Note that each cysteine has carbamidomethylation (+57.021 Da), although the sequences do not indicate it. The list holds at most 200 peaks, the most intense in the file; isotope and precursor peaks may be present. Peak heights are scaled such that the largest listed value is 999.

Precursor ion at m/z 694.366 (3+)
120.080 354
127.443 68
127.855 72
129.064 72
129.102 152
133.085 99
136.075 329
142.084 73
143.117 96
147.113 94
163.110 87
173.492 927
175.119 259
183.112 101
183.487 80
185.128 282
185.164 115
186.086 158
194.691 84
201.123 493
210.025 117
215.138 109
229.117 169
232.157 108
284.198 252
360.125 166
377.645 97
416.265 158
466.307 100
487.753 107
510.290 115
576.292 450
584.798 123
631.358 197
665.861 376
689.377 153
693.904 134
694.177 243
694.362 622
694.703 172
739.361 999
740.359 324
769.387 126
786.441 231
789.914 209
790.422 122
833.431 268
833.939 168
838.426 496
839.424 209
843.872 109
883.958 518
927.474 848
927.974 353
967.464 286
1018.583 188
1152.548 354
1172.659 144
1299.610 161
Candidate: IAVIGQSLFGQEVYCQLR
Conf.: secure
Lower-ranked matches: none
Modifications: only the fixed ones
Elemental formula: C93H149N25O27S
Monoisotopic mass: 2080.0775 Da
Explained intensity: 39%
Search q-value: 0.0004
Precursor neutral mass: 2080.076 Da
Ion assignments: 175.119 -> y1+, 416.265 -> y3+, 576.292 -> y4+, 739.361 -> y5+, 838.426 -> y6+, 967.464 -> y7+, 1152.548 -> y9+, 1299.610 -> y10+, 185.128 -> b2+, 284.198 -> b3+, 694.362 -> precursor+++, 120.080 -> imm F, 136.075 -> imm Y, 740.359 -> y5+ 13C, 839.424 -> y6+ 13C

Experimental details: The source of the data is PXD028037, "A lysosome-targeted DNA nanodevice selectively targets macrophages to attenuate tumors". Origin (species): Mus musculus. Digestion: trypsin. Fragmentation was carried out by HCD, with Orbitrap Fusion Lumos as the instrument.